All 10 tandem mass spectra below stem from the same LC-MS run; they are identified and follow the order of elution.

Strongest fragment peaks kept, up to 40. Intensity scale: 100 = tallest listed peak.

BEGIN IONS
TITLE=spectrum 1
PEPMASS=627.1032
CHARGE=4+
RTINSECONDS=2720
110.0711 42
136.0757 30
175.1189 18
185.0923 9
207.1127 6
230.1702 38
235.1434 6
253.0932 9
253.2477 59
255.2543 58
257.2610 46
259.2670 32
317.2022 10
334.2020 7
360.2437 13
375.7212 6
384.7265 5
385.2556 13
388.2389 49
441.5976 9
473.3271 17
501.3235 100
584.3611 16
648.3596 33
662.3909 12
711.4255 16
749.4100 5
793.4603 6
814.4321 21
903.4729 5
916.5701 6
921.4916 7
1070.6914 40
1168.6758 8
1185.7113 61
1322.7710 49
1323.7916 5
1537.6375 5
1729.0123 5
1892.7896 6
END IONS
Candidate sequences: {"[TMT6plex]-SAIM[Oxidation]TTAYVHDNTIK[TMT6plex]PLR": "99%"}
Mods: a TMT 6/10/11-plex tag on the N-terminus, oxidation on M4 and a TMT 6/10/11-plex tag on K15; Monoisotopic mass: 2504.3827 Da; Precursor mass error: +0.4 ppm
Identified fragments:
y1	175.1189
y3	385.2556
y7	1070.6914
y8	1185.7113
y9	1322.7710
y9+++	441.5976
y10++	711.4255
b1	317.2022
b2	388.2389
b3	501.3235
b4	648.3596
b5	749.4100
b7	921.4916
y8-H2O++	584.3611
b7-H2O	903.4729
a2	360.2437
a3	473.3271
internal-HD	253.0932
imm(H)	110.0711
imm(Y)	136.0757
cleaved tag	230.1702

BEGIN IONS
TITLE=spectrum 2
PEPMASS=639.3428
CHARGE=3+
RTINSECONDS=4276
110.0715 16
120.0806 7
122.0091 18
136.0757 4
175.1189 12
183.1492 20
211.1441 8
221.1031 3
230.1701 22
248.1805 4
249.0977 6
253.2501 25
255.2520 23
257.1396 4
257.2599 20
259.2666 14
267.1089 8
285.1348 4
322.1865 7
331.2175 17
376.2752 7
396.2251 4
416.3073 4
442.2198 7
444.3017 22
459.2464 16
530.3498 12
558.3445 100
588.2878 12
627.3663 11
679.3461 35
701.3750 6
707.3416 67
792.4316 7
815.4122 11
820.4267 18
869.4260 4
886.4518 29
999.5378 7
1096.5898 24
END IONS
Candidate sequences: {"[+229.1629]-TLNC[+45.9877]LPIANIEHFR": "90%"}
Identified fragments:
y1	175.1189
y2	322.1865
y3	459.2464
y4	588.2878
y5	701.3750
y6	815.4122
y7	886.4518
y8	999.5378
y9	1096.5898
b1	331.2175
b2	444.3017
b3	558.3445
b4	707.3416
b5	820.4267
y3-NH3	442.2198
y7-NH3	869.4260
a2	416.3073
a3	530.3498
a4	679.3461
a5	792.4316
internal-LP-CO	183.1492
internal-LP	211.1441
internal-EH-H2O	249.0977
internal-HF-CO	257.1396
internal-EH	267.1089
internal-HF	285.1348
internal-PIAN	396.2251
imm(H)	110.0715
imm(F)	120.0806
cleaved tag	230.1701

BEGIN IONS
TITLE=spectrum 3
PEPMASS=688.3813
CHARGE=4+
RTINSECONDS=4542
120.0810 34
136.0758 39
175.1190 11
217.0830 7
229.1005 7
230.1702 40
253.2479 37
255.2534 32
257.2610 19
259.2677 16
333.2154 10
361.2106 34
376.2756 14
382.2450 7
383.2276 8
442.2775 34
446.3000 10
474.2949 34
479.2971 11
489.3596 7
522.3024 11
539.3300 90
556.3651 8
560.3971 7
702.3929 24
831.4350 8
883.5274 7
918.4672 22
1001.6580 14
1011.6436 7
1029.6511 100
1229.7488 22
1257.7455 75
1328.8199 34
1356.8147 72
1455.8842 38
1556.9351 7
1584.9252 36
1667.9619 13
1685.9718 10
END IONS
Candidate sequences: {"[TMT6plex]-MIPTK[TMT6plex]PMVVETFSEYPPLGR": "99%"}
Mods: a TMT 6/10/11-plex tag on the N-terminus and a TMT 6/10/11-plex tag on K5; Monoisotopic mass: 2749.4953 Da; Precursor mass error: +0.3 ppm
Identified fragments:
y1	175.1190
y4	442.2775
y5	539.3300
y6	702.3929
y7	831.4350
y8	918.4672
b1	361.2106
b2	474.2949
b5	1029.6511
b7	1257.7455
b8	1356.8147
b9	1455.8842
b10	1584.9252
b11	1685.9718
y5-NH3	522.3024
b5-H2O	1011.6436
b11-H2O	1667.9619
a1	333.2154
a2	446.3000
a5	1001.6580
a7	1229.7488
a8	1328.8199
a10	1556.9351
internal-SE	217.0830
internal-PM	229.1005
internal-PTK[TMT6plex]	556.3651
internal-PTK[TMT6plex]PMV	883.5274
imm(F)	120.0810
imm(Y)	136.0758
cleaved tag	230.1702

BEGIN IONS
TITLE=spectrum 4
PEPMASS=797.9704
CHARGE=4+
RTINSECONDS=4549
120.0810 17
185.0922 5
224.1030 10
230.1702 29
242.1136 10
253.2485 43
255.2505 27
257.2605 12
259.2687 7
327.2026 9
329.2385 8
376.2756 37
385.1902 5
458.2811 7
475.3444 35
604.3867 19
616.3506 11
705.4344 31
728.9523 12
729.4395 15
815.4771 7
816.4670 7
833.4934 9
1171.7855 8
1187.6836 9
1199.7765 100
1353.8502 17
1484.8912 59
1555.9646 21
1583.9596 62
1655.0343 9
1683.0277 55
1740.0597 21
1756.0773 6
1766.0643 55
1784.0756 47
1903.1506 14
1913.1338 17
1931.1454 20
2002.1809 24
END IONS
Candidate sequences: {"[TMT6plex]-VETGIIK[TMT6plex]PGMVVTFAPSGLQTEVK[TMT6plex]": "99%"}
Mods: a TMT 6/10/11-plex tag on the N-terminus, a TMT 6/10/11-plex tag on K7 and a TMT 6/10/11-plex tag on K24; Monoisotopic mass: 3187.8499 Da; Precursor mass error: +0.8 ppm
Identified fragments:
y1	376.2756
y2	475.3444
y3	604.3867
y4	705.4344
y5	833.4934
y9	1187.6836
b1	329.2385
b2	458.2811
b4	616.3506
b5	729.4395
b7	1199.7765
b9	1353.8502
b10	1484.8912
b11	1583.9596
b12	1683.0277
b13	1784.0756
b14	1931.1454
b15	2002.1809
y5-H2O	815.4771
y5-NH3	816.4670
b13-H2O	1766.0643
b14-H2O	1913.1338
a7	1171.7855
a11	1555.9646
a12	1655.0343
a13	1756.0773
a14	1903.1506
internal-PS	185.0922
internal-PSG-H2O	224.1030
internal-PSG	242.1136
internal-PGMV	385.1902
imm(F)	120.0810
cleaved tag	230.1702

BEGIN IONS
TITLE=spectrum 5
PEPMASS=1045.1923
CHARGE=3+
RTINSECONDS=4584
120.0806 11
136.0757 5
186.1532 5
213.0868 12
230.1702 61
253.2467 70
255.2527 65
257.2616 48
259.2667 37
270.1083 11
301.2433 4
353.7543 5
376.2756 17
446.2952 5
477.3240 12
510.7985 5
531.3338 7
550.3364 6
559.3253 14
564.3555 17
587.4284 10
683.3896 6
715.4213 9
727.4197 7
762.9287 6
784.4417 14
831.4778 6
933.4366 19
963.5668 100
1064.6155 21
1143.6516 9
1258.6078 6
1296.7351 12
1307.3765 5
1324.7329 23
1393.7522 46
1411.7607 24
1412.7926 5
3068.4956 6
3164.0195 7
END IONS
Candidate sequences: {"[+229.1629]-K[+229.1629]FGGDTPYSIM[+15.9949]FGPDIC[+45.9877]GYSTK[+229.1629]": "90%"}
Identified fragments:
y1	376.2756
y2	477.3240
y3	564.3555
y4	727.4197
y5	784.4417
y6	933.4366
y9	1258.6078
b1	587.4284
b5	963.5668
b6	1064.6155
b8	1324.7329
b9	1411.7607
b10++	762.9287
b7-H2O	1143.6516
b9-H2O	1393.7522
a8	1296.7351
internal-PD	213.0868
internal-GPD	270.1083
imm(F)	120.0806
imm(Y)	136.0757
cleaved tag	230.1702

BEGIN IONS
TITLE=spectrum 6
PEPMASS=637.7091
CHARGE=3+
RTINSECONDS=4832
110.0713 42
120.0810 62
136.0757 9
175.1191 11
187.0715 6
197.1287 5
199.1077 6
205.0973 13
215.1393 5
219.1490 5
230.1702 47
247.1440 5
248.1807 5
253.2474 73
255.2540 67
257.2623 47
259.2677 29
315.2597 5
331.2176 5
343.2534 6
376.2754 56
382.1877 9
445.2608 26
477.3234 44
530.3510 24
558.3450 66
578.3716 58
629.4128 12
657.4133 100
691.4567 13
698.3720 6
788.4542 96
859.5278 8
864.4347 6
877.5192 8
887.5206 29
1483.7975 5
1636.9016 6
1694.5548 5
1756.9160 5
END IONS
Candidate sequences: {"[TMT6plex]-TNLVMVFGEITTK[TMT6plex]": "99%"}
Mods: a TMT 6/10/11-plex tag on the N-terminus and a TMT 6/10/11-plex tag on K13; Monoisotopic mass: 1910.0953 Da; Precursor mass error: +5.3 ppm
Identified fragments:
y1	376.2754
y2	477.3234
y3	578.3716
y4	691.4567
y6	877.5192
b1	331.2176
b2	445.2608
b3	558.3450
b4	657.4133
b5	788.4542
b6	887.5206
a3	530.3510
a6	859.5278
internal-GE	187.0715
internal-IT-H2O	197.1287
internal-FG	205.0973
internal-IT	215.1393
internal-VF-CO	219.1490
internal-VF	247.1440
imm(F)	120.0810
cleaved tag	230.1702

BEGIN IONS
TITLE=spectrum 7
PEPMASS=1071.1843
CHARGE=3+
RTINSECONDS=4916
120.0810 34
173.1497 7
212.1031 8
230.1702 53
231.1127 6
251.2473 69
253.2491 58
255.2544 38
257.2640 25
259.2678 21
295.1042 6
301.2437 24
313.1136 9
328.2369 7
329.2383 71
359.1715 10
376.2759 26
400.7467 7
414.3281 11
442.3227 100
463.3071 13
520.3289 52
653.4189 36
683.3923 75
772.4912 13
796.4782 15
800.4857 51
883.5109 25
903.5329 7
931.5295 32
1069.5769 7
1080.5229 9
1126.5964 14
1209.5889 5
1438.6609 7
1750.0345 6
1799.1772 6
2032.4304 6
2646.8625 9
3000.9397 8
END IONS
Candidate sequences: {"[+229.1629]-VIPNFMC[+45.9877]QGGDFTAGNGTGGESIYGSK[+229.1629]": "90%"}
Identified fragments:
y1	376.2759
y2	463.3071
y3	520.3289
y4	683.3923
y5	796.4782
y6	883.5109
y8	1069.5769
y9	1126.5964
b1	329.2383
b2	442.3227
b4	653.4189
b5	800.4857
b6	931.5295
b7	1080.5229
a1	301.2437
a2	414.3281
a5	772.4912
a6	903.5329
internal-PN	212.1031
internal-PNF	359.1715
imm(F)	120.0810
cleaved tag	230.1702

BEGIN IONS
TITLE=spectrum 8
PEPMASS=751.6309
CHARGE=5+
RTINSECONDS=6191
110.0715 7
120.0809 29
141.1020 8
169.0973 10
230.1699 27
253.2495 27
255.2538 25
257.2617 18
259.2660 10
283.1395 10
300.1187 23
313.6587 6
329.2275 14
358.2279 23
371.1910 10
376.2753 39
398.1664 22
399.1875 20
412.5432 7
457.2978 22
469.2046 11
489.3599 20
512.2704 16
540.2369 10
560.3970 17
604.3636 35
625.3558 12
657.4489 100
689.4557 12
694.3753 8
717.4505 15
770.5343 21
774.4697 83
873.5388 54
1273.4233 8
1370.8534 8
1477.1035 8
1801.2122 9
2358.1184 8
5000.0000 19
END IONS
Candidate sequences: {"[TMT6plex]-QVFLGVPANDAAATSGGFIPSDVLISQVLPAIK[TMT6plex]": "90%"}
Mods: a TMT 6/10/11-plex tag on the N-terminus and a TMT 6/10/11-plex tag on K33; Monoisotopic mass: 3753.1122 Da; Precursor mass error: +1.6 ppm
Identified fragments:
y1	376.2753
y2	489.3599
y3	560.3970
y4	657.4489
y4++	329.2275
y5	770.5343
b1	358.2279
b2	457.2978
b3	604.3636
b4	717.4505
b5	774.4697
b6	873.5388
a4	689.4557
internal-PA-CO	141.1020
internal-PA	169.0973
internal-PAN	283.1395
internal-PSD	300.1187
internal-PAND	398.1664
internal-PSDV	399.1875
internal-PANDA	469.2046
internal-PSDVL	512.2704
internal-PANDAA	540.2369
internal-PSDVLI	625.3558
imm(F)	120.0809
cleaved tag	230.1699

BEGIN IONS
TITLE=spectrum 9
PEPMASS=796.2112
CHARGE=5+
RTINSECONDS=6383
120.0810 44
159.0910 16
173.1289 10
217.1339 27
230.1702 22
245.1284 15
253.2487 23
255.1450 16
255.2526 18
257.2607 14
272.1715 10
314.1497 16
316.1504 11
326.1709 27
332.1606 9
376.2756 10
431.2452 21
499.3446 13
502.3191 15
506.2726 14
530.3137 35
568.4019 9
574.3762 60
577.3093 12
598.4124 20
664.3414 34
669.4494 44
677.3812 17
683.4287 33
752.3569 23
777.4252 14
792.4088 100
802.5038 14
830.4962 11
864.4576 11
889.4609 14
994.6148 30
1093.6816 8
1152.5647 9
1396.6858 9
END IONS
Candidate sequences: {"[TMT6plex]-SNVFDPFSLDVWDPLK[TMT6plex]DFPFSNSSLSASFPR": "90%"}
Mods: a TMT 6/10/11-plex tag on the N-terminus and a TMT 6/10/11-plex tag on K16; Monoisotopic mass: 3976.0089 Da; Precursor mass error: +2.7 ppm
Identified fragments:
y2	272.1715
y4	506.2726
y5	577.3093
y6	664.3414
y7	777.4252
y8	864.4576
y11	1152.5647
y13	1396.6858
b2	431.2452
b3	530.3137
b4	677.3812
b5	792.4088
b6	889.4609
y2-NH3	255.1450
y4-NH3++	245.1284
a3	502.3191
internal-PFS-H2O	314.1497
internal-SLD	316.1504
internal-DPL	326.1709
internal-PFS	332.1606
internal-PLK[TMT6plex]	568.4019
internal-DPLK[TMT6plex]	683.4287
internal-PLK[TMT6plex]DF	830.4962
imm(F)	120.0810
imm(W)	159.0910
cleaved tag	230.1702
Probably mixed in: [TMT6plex]-VGLVAPIDVVVPPGNTGLDPSQTSFFQVLNIPTK[TMT6plex] [z=5] - y1 376.2756, b3 499.3446, y3 574.3762, b4 598.4124, b5 669.4494, b8 994.6148, b9 1093.6816

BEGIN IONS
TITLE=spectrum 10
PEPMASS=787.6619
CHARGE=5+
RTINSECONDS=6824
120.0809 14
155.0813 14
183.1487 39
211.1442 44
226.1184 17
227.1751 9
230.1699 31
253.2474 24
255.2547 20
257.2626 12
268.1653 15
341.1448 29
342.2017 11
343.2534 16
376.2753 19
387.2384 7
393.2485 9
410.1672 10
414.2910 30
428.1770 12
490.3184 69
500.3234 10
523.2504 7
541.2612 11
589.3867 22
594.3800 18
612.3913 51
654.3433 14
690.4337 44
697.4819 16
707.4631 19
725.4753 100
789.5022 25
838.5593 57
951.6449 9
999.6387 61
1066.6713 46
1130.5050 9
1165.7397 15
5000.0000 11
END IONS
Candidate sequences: {"[TMT6plex]-IAPTILLDVPQDSLIMSEEIFGPLLPIVTVNK[TMT6plex]": "90%"}
Mods: a TMT 6/10/11-plex tag on the N-terminus and a TMT 6/10/11-plex tag on K32; Monoisotopic mass: 3933.2558 Da; Precursor mass error: +4.4 ppm
Identified fragments:
y1	376.2753
y2	490.3184
y3	589.3867
y4	690.4337
y5	789.5022
y7	999.6387
y7++	500.3234
b1	343.2534
b2	414.2910
b4	612.3913
b5	725.4753
b6	838.5593
b7	951.6449
b8	1066.6713
b9	1165.7397
b4-H2O	594.3800
b5-H2O	707.4631
a5	697.4819
internal-GP	155.0813
internal-PL-CO	183.1487
internal-PL	211.1442
internal-PQ	226.1184
internal-IL	227.1751
internal-GPL	268.1653
internal-PQD	341.1448
internal-LLD	342.2017
internal-PQDS	428.1770
internal-PQDSL	541.2612
internal-PQDSLI	654.3433
imm(F)	120.0809
cleaved tag	230.1699

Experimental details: Sample: Lathyrus oleraceus subsp. oleraceus. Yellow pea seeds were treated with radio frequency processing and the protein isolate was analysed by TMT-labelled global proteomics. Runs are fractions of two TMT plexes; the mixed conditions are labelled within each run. Sample details: material: seed protein isolate. Proteins were proteolysed with trypsin. The spectra were recorded on Q Exactive.